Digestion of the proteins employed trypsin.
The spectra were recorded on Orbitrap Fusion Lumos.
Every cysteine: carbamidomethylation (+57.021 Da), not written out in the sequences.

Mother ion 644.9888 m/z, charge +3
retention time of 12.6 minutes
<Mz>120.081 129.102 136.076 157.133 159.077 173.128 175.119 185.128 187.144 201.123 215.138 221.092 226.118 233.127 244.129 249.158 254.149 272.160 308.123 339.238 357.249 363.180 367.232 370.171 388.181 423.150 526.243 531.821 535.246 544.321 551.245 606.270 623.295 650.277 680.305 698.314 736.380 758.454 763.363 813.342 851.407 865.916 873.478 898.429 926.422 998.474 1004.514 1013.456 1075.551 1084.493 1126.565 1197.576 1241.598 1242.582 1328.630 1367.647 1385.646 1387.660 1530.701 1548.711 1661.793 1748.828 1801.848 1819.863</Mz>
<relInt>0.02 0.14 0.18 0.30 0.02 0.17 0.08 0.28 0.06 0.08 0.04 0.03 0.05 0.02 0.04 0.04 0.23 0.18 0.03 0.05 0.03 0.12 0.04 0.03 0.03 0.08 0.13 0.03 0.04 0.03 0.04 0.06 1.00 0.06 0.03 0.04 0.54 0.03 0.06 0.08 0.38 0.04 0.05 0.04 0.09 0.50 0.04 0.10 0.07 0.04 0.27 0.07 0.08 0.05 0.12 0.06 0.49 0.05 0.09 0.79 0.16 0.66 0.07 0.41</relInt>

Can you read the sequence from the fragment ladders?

The precursor m/z of 644.9888 at charge 3+ translates to a neutral mass of 1931.945 Da.

Start at 19.018 (water plus a proton) and follow the y series from the C-terminus:
y1 175.119: +156.101 = R
y3 363.180: +188.061 = a mass that would fit G + M, or S + T
y4 526.243: +163.063 = Y
y5 623.295: +97.052 = P
y6 736.380: +113.085 = L/I
y7 851.407: +115.027 = D
y8 998.474: +147.067 = F
y9 1126.565: +128.091 = K
y10 1241.598: +115.033 = D
y11 1328.630: +87.032 = S
y12 1385.646: +57.016 = G
y13 1548.711: +163.065 = Y
y14 1661.793: +113.082 = L/I
y15 1748.828: +87.035 = S
y16 1819.863: +71.035 = A
Intact peptide (MH+) less the final y ion: 113.09 = L/I

b ladder (N-terminus first), start = proton (1.007):
b2 185.128: +184.121 = a mass that would fit A + L/I
b3 272.160: +87.032 = S
b 1197.576: +925.416 = a gap, not read here

That gives LASLYGSDKFDLPY<gap 188.061>R; these steps do not settle the rest. Any L could be I.

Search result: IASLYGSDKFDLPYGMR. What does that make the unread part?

188.061 Da is GM, whose residues add up to 188.062.
Total: 1931.945 Da calculated, 1931.945 Da from the precursor.

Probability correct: 0.99
Annotation: y1 at 175.119; y3 at 363.180; y4 at 526.243; y5 at 623.295; y6 at 736.380; y7 at 851.407; y8 at 998.474; y9 at 1126.565; y10 at 1241.598; y11 at 1328.630; y12 at 1385.646; y13 at 1548.711; y14 at 1661.793; y15 at 1748.828; y16 at 1819.863; b2 at 185.128; b3 at 272.160; b11 at 1197.576; y5-NH3 at 606.270; y12-H2O at 1367.647; y13-H2O at 1530.701; y15-H2O^2 at 865.916; y16-H2O at 1801.848; b3-H2O at 254.149; b4-H2O at 367.232; a2 at 157.133; internal AS at 159.077; internal SL-CO at 173.128; internal SL at 201.123; internal YG at 221.092; internal DK at 244.129; internal YGS at 308.123; internal GSDK at 388.181; internal YGSD at 423.150; immonium F at 120.081; immonium Y at 136.076